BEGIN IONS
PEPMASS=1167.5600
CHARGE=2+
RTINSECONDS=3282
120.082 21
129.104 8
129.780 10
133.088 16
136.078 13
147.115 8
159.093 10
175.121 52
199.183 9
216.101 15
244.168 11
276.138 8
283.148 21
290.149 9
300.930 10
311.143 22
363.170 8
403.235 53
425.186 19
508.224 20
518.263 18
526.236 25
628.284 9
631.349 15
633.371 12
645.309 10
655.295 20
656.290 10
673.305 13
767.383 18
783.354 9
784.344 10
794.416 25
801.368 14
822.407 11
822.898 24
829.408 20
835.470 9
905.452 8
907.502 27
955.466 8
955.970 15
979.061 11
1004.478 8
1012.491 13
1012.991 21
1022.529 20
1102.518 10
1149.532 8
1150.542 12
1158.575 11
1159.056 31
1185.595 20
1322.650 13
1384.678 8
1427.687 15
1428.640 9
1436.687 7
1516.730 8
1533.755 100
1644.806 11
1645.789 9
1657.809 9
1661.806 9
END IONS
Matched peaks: 175.121 is y(1), 290.149 is y(2), 403.235 is y(3), 518.263 is y(4), 631.349 is y(5), 794.416 is y(6), 907.502 is y(7), 1022.529 is y(8), 1185.595 is y(9), 1322.650 is y(10), 1436.687 is y(11), 1533.755 is y(12), 767.383 is y(12) 2+, 1661.806 is y(13), 955.466 is y(15) 2+, 1012.491 is y(16) 2+, 311.143 is b(2), 425.186 is b(3), 526.236 is b(4), 673.305 is b(5), 801.368 is b(6), 1149.532 is b(9), 1516.730 is y(12)-NH3, 822.407 is y(13)-H2O 2+, 822.898 is y(13)-NH3 2+, 508.224 is b(4)-H2O, 655.295 is b(5)-H2O, 783.354 is b(6)-H2O, 784.344 is b(6)-NH3, 283.148 is a(2), 645.309 is a(5), 1159.056 is precursor-NH3 2+, 216.101 is NT internal, 276.138 is FQ internal, 363.170 is NTF internal, 120.082 is immonium F, 136.078 is immonium Y, 955.970 is y(15) 2+ iso1, 1012.991 is y(16) 2+ iso1, 1150.542 is b(9) iso1
Possible sequences: {"FYNTFQPNHYDIYLDIDR": "confident"}
Modified residues: none
Theoretical neutral mass: 2333.0753 Da
Mass error: +12.9 ppm
Bond coverage: 16 of 17
Source protein: Aminopeptidase (KII88_07135, A0AB35G084)
Protein positions: 7-24
Taxon: Leuconostoc gelidum

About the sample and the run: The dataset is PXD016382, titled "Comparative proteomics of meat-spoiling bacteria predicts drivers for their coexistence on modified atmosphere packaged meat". Sample details: material: bacterial cells; medium: meat simulation medium; time: exponential growth phase. Proteins were digested with trypsin. Precursors were fragmented using HCD; instrument: Q Exactive HF-X.